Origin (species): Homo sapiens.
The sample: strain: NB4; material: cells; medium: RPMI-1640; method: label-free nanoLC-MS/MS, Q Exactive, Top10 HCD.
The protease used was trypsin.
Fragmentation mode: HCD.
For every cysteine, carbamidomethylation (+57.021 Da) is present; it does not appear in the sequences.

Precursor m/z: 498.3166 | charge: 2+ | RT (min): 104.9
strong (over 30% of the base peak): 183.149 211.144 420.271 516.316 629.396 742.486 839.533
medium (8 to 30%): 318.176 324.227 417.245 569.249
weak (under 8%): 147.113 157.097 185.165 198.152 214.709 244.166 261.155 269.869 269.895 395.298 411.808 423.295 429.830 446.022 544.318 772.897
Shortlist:
1. [+43.0058]-IPLLVVGNK [99%]
Modifications: carbamylation on the N-terminus
Precursor error: +1.1 ppm
Share of listed intensity explained: 85%
Bond coverage: 8 of 8
Protein match: Ras-related protein Ral-B (RALB, P11234)
Protein's organism: Homo sapiens
Stretches of unproven order: none
What each peak is: 147.113 -> y1+, 157.097 -> b1+, 183.149 -> internal PL-CO, 211.144 -> internal PL, 261.155 -> y2+, 318.176 -> y3+, 324.227 -> internal PLL, 417.245 -> y4+, 420.271 -> y8++, 423.295 -> internal PLLV, 516.316 -> y5+, 629.396 -> y6+, 742.486 -> y7+, 839.533 -> y8+